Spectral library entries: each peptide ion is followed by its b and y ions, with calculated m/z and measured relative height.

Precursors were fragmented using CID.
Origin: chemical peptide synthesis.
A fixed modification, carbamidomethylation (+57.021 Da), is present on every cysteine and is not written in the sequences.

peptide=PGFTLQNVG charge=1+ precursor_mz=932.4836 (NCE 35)
302.150   10 (b3)
403.198   20 (b4)
417.209   10 (y4)
516.282   50 (b5)
530.293   20 (y5)
631.341   20 (y6)
644.340   280 (b6)
758.383   160 (b7)
778.409   10 (y7)
835.431   10 (y8)
857.452   1000 (b8)

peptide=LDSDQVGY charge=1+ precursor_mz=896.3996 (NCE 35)
316.150   20 (b3)
431.177   60 (b4)
466.230   50 (y4)
559.236   190 (b5)
581.257   20 (y5)
658.304   1000 (b6)
668.289   40 (y6)
715.326   370 (b7)

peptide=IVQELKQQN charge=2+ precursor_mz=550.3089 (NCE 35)
213.160   143 (b2)
261.119   71 (y2)
341.218   214 (b3)
389.178   71 (y3)
444.233   679 (y7++)
470.261   357 (b4)
484.282   1000 (b8++)
493.767   500 (y8++)
517.273   393 (y4)
583.345   393 (b5)
630.357   214 (y5)
711.440   71 (b6)
759.400   286 (y6)
839.499   214 (b7)
887.458   214 (y7)
967.557   179 (b8)

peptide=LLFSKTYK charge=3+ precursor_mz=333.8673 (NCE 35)
227.175   140 (b2)
313.679   20 (y5++)
387.213   1000 (y6++)
411.224   10 (y3)
443.755   460 (y7++)
626.351   10 (y5)